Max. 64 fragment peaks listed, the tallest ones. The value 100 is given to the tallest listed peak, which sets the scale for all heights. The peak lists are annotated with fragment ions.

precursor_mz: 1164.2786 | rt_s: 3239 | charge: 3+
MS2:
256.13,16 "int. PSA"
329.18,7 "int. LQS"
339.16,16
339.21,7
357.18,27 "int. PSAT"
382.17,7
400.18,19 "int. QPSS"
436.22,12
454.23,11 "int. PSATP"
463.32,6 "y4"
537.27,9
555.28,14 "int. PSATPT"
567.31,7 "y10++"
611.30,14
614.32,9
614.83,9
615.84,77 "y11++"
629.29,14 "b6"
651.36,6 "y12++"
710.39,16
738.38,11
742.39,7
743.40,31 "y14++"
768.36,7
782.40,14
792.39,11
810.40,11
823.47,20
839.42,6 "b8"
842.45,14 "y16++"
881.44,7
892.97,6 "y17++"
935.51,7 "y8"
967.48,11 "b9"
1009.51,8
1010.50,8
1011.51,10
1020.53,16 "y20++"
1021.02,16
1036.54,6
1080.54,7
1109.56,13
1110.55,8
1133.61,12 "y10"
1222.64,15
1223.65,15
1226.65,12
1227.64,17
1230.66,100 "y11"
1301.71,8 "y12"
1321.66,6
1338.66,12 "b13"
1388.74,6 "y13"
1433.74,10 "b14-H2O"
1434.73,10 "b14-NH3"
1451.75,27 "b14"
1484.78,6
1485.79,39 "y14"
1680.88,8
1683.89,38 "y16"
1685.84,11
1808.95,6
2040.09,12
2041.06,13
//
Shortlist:
1) TQPSSQPLQSGQVLPSATPTPSAPPTSQQELQAK(+4) (prob. 0.90)
Mass error: +7.2 ppm
Matched intensity: 59%
Protein: Nuclear receptor coactivator 5 (NCOA5, Q9HCD5)
Location: 401-434

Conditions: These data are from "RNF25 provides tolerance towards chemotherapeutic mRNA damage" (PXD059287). Taxonomy: Homo sapiens. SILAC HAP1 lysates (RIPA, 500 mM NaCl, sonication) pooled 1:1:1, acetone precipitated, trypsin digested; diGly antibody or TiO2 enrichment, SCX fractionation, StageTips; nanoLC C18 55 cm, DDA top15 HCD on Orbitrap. Recorded for this sample: strain: HAP1; material: cells; dose: 5 µM; time: 4 hours; extract: diGly (ubiquitin remnant) peptide enrichment. The peptides come from proteins digested with trypsin. Spectra from Q Exactive Plus, fragmentation method HCD.